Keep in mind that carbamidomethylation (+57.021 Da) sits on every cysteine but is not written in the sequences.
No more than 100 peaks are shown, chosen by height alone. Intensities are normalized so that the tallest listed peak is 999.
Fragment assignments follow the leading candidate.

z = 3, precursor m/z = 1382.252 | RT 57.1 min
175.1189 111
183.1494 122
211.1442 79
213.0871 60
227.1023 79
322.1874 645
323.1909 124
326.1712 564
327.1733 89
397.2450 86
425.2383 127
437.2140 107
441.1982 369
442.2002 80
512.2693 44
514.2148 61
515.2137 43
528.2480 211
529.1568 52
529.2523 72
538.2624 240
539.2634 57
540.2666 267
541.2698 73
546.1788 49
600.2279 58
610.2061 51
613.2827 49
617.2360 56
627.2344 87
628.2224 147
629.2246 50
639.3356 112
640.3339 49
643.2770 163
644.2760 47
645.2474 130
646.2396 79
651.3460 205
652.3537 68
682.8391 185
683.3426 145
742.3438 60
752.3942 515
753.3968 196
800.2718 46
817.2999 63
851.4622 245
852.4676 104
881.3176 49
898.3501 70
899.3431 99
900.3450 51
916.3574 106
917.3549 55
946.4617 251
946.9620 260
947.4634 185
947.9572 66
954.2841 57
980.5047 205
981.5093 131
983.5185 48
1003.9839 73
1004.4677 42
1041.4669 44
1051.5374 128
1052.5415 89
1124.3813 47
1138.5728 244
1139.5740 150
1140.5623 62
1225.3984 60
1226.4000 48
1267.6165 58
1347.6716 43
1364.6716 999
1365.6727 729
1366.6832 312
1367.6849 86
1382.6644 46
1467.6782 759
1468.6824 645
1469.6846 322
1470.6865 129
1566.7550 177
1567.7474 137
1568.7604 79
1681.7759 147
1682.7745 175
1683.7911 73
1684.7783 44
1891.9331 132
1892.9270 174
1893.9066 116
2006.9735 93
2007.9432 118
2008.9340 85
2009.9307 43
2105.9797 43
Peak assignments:
175.1189 y1 +R
322.1874 y2 +F
437.2140 y3 +D
538.2624 y4 +T
651.3460 y5 +L
752.3942 y6 +T
851.4622 y7 +V
980.5047 y8 +E
1051.5374 y9 +A
1138.5728 y10 +S
1267.6165 y11 +E
1364.6716 y12 +P
682.8391 y12++
183.1494 internal PL-CO
211.1442 internal PL
213.0871 internal DP
227.1023 internal PE
326.1712 internal DPL
425.2383 internal VDPL
441.1982 internal DPLD
514.2148 internal PESAE
613.2827 internal PESAEV
323.1909 y2 isotope
327.1733 internal DPL isotope
442.2002 internal DPLD isotope
515.2137 internal PESAE isotope
539.2634 y4 isotope
652.3537 y5 isotope
683.3426 y12++ isotope
753.3968 y6 isotope
852.4676 y7 isotope
981.5093 y8 isotope
1052.5415 y9 isotope
1139.5740 y10 isotope
1365.6727 y12 isotope
1366.6832 y12 2nd isotope
1367.6849 y12 3rd isotope
Peptide: SDGN[Deamidated]GVGDVCEDDFDNDAVVDPLDVCPESAEVTLTDFR (medium); alternatively SDGNGVGDVCEDDFDN[Deamidated]DAVVDPLDVCPESAEVTLTDFR (very low)
These differ only in where the modification sits.
Protein: Thrombospondin-3 (THBS3, P49746)
Taxon: Homo sapiens
Measured neutral mass: 4143.734 Da

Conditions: Taxon: Homo sapiens. Fragmentation mode: HCD.